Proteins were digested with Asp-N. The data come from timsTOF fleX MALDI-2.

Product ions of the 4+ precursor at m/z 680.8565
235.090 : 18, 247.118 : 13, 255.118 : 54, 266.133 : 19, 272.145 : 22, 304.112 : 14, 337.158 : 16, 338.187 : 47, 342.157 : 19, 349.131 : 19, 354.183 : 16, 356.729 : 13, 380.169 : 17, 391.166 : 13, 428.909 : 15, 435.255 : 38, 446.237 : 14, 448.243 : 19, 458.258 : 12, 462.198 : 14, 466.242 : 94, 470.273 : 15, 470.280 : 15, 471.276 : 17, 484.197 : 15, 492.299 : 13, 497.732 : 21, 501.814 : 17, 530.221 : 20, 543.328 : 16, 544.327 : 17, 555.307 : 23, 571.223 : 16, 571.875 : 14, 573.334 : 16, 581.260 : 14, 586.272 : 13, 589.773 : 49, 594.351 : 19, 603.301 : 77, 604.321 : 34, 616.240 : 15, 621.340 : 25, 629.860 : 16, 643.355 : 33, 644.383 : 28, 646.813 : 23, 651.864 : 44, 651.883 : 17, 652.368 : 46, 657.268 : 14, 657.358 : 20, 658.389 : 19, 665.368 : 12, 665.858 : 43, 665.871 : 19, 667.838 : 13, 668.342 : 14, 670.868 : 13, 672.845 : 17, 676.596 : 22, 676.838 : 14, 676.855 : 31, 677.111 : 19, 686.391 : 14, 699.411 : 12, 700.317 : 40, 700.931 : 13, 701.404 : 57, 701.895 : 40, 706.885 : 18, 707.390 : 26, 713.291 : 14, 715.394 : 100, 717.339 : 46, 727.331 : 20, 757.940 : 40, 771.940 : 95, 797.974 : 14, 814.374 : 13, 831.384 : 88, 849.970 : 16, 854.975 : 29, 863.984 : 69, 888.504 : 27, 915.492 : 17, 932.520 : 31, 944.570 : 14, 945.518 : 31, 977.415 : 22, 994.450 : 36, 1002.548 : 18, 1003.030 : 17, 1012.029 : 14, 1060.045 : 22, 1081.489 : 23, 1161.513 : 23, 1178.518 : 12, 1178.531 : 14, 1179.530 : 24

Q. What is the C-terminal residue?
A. R = arginine.

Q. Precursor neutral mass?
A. That works out to 2719.397 Da: (m/z − 1.00728) × 4.

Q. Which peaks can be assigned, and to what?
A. y2 at 338.187; b3-NH3 at 354.183; int NHQ at 380.169; int STRT at 446.237; int PSYN at 462.198; y3 at 466.242; b4 at 470.273; y7++ at 497.732; y9-NH3++ at 581.260; y4-NH3 at 586.272; y9++ at 589.773; y4 at 603.301; b11-NH3++ at 657.358; b11++ at 665.871; parent-NH3++++ at 676.596; b6 at 699.411; y5-NH3 at 700.317; b12-NH3++ at 706.885; b12-NH3++ M+1 at 707.390; b12++ at 715.394; y5 at 717.339; b13++ at 771.940; y6-NH3 at 814.374; y6 at 831.384; b15-H2O++ at 854.975; b15++ at 863.984; b16++ at 945.518; y7-NH3 at 977.415; y7 at 994.450; b17++ at 1002.548; y8 at 1081.489; y9-NH3 at 1161.513; y9 at 1178.531

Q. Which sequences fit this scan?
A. DRVVTKSTRTWVLPSYNNHQYR
Chance of being right: 99%